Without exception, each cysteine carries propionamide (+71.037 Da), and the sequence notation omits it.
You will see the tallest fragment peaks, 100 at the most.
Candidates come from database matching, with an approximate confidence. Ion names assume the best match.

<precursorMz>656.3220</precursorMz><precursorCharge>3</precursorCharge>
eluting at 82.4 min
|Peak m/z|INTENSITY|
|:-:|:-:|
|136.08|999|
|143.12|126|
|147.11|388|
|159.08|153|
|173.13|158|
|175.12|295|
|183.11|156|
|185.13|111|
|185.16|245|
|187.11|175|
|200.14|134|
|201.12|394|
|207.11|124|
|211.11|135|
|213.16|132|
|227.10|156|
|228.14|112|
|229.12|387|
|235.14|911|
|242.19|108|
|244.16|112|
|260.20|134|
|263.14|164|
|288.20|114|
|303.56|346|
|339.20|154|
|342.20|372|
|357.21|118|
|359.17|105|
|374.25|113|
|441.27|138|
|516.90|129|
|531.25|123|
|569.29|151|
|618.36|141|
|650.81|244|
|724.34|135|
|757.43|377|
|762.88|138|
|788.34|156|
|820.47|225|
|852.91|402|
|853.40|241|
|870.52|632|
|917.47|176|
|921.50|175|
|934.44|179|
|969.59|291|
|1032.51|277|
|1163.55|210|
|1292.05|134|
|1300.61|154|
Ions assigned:
immonium Y	136.08
y1	147.11
int(GT)	159.08
int(TV-CO)	173.13
int(TV-H2O)	183.11
int(NL-CO)	200.14
int(TV)	201.12
int(NL)	228.14
a2	235.14
y2-H2O	242.19
y2	260.20
b2	263.14
y3-NH3	357.21
int(NPF)	359.17
y3	374.25
y5	618.36
y11²⁺	650.81
y12²⁺	724.34
b14-H2O²⁺	788.34
y15²⁺	852.91
y8	917.47
y16²⁺	934.44
y9	1032.51
y10	1163.55
y11	1300.61
Call: VYGTVFHMN(deam)QGNPFNLK [0.80]; VYGTVFHMNQGN(deam)PFNLK [0.10]; VYGTVFHMNQ(deam)GNPFNLK [0.05]
These differ only in where the modification sits.
Neutral mass: 1965.944 Da

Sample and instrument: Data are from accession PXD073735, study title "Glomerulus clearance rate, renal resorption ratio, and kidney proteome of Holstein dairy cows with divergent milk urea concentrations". The biological material was derived from Bos taurus. Digestion protease: trypsin. Data were collected on Q Exactive HF.